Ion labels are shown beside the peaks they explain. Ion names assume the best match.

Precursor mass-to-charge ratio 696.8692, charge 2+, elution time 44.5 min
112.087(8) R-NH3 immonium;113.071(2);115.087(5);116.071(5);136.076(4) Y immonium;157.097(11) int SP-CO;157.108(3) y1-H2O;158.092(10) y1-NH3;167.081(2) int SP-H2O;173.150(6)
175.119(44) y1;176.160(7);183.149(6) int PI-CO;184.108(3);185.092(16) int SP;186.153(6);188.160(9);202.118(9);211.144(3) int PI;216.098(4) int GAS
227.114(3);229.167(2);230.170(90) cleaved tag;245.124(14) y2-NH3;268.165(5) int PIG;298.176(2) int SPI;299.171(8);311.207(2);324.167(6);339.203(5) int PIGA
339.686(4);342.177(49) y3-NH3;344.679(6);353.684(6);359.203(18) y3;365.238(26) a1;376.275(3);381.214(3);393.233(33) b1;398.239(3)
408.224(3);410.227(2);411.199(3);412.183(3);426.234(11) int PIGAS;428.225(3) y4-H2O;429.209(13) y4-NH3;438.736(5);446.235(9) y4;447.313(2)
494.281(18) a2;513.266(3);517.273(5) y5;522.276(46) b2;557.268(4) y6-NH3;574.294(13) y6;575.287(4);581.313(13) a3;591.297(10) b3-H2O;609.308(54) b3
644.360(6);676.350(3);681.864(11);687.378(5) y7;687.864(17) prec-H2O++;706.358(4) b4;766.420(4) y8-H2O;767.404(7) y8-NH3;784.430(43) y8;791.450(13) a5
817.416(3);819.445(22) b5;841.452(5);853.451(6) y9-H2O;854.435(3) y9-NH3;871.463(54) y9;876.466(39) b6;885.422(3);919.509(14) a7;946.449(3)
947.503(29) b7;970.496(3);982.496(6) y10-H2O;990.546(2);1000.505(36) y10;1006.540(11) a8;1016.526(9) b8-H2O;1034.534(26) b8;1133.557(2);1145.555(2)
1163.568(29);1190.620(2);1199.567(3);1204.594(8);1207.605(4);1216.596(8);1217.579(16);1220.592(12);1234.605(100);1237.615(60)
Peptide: (+229.16)-YESPIGASPSR, probability 99%
Explained intensity: 69%; Bonds covered: 9 of 10; Observed mass: 1391.724 Da

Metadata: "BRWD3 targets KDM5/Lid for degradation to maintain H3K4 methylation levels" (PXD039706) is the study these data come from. Derived from Drosophila melanogaster. Sample details: material: embryos; time: 18-24 h after egg laying; extract: anti-HA immunoprecipitation; mixed conditions: BRWD3-HA IP and Oregon-R control IP, 3 replicates each. Cleavage enzyme: trypsin. Instrument: Orbitrap Fusion; fragmentation: HCD.